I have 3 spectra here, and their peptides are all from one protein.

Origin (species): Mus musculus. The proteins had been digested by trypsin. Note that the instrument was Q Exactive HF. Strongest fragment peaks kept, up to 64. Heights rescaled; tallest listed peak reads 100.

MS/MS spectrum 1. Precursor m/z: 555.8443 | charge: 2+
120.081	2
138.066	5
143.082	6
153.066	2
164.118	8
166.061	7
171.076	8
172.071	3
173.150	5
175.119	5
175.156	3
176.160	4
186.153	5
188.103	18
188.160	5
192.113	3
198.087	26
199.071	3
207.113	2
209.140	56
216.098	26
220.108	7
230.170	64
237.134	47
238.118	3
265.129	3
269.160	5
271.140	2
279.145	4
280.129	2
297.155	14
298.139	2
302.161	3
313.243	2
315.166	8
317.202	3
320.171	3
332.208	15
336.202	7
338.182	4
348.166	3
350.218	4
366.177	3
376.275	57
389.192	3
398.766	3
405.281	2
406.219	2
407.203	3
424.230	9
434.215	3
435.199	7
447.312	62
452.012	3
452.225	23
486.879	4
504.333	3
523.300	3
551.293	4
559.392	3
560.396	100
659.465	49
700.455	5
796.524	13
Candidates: {"NTVHVLAK(tmt)": "99%"}
Peak assignments:
y(1): 376.275
y(2): 447.312
y(3): 560.396
y(4): 659.465
y(5): 796.524
y(5)++: 398.766
b(2): 216.098
b(3): 315.166
b(4): 452.225
b(5): 551.293
b(2)-H2O: 198.087
b(2)-NH3: 199.071
b(3)-H2O: 297.155
b(3)-NH3: 298.139
b(4)-H2O: 434.215
b(4)-NH3: 435.199
a(2): 188.103
a(4): 424.230
a(5): 523.300
VH-CO internal: 209.140
VH internal: 237.134
TVH-H2O internal: 320.171
VHV internal: 336.202
TVH internal: 338.182
HVL internal: 350.218
whole tag: 230.170

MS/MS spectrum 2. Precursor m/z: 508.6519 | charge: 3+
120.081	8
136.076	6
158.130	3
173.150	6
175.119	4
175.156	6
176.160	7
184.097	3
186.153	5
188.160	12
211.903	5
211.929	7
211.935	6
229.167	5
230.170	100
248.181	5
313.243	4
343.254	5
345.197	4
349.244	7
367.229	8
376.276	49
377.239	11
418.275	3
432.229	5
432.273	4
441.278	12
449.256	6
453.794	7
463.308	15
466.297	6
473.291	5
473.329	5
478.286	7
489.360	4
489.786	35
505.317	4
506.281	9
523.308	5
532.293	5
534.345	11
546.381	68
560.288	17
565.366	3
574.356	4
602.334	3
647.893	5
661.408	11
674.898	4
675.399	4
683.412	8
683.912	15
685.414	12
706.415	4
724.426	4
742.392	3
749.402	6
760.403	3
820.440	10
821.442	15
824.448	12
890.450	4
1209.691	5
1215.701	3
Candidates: {"(tmt)-FEK(tmt)N(deam)GIK(tmt)": "99%"}
Peak assignments:
y(1): 376.276
y(2): 489.360
y(3): 546.381
y(4): 661.408
y(6)++: 574.356
b(1): 377.239
b(2): 506.281
b(3)++: 432.273
b(4)++: 489.786
a(1): 349.244
a(2): 478.286
EK(tmt)N(deam) internal: 602.334
immonium F: 120.081
whole tag: 230.170

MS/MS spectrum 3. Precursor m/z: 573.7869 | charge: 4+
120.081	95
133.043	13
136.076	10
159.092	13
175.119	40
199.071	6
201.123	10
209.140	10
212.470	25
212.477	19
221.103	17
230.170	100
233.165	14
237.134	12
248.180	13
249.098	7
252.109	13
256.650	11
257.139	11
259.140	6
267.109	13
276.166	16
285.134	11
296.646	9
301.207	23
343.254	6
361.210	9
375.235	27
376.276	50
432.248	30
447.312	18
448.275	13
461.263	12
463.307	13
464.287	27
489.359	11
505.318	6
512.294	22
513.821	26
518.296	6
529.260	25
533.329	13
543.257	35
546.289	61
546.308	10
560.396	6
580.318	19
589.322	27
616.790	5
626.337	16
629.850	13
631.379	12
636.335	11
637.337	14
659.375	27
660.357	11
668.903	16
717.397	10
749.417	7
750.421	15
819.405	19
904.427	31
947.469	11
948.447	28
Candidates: {"(tmt)-AMNIC(cam)EHFLSSFNHVTR": "99%"}
Peak assignments:
y(1): 175.119
y(2): 276.166
y(3): 375.235
y(4): 512.294
y(4)++: 256.650
y(5): 626.337
y(8): 947.469
b(1): 301.207
b(2): 432.248
b(3): 546.289
b(4): 659.375
b(5): 819.405
b(6): 948.447
b(7)++: 543.257
b(8)++: 616.790
y(2)-NH3: 259.140
b(3)-NH3: 529.260
a(3): 518.296
a(4): 631.379
LS internal: 201.123
HV-CO internal: 209.140
HV internal: 237.134
EH-H2O internal: 249.098
NH internal: 252.109
HF-CO internal: 257.139
EH internal: 267.109
HF internal: 285.134
immonium F: 120.081
immonium C(cam): 133.043
whole tag: 230.170

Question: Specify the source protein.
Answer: Uricase (Uox, P25688).

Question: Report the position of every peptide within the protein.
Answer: NTVHVLAK (73-80), AMNICEHFLSSFNHVTR (91-107), FEKNGIK (120-126).

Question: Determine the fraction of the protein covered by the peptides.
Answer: 32 of the 303 residues, or 11%.